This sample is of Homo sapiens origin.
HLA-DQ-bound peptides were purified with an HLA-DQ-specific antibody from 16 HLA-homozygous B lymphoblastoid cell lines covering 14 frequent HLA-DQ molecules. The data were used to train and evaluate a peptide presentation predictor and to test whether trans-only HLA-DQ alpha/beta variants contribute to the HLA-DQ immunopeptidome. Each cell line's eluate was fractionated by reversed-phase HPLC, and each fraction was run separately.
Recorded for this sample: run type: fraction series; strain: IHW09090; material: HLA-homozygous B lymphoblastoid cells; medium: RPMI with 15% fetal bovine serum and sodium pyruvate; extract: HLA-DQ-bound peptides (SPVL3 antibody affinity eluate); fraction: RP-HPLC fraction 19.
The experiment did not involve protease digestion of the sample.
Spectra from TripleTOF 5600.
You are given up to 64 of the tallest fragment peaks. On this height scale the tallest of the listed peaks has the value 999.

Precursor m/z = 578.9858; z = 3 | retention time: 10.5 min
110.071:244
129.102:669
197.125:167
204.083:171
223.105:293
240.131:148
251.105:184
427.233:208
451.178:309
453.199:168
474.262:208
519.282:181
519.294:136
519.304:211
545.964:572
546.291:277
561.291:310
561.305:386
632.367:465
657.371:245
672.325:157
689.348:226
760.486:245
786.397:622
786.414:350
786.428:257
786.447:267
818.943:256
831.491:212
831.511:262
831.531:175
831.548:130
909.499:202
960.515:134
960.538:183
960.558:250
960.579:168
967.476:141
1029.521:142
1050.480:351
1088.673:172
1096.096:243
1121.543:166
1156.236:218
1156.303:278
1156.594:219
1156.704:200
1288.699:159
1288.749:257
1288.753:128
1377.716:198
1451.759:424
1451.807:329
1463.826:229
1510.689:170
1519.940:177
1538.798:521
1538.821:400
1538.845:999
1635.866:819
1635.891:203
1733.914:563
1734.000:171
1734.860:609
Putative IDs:
* VPSYAEKEAKISRSLG, probability 99%
Elemental formula: C76H127N21O25
Calculated mass: 1733.9312 Da
Precursor mass error: +2.5 ppm
Matched intensity: 19%
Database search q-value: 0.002
Source protein: Anthrax toxin receptor 2 (ANTXR2, P58335)
Protein positions: 155-170
Stretches of unproven order: A5-K7, A9-K10, S12-G16
Identified fragments:
197.125,b2
519.294,y5
545.964,y15^3
632.367,y6
831.511,y8
960.538,y9
1288.699,y12
1451.807,y13
1538.821,y14
1635.866,y15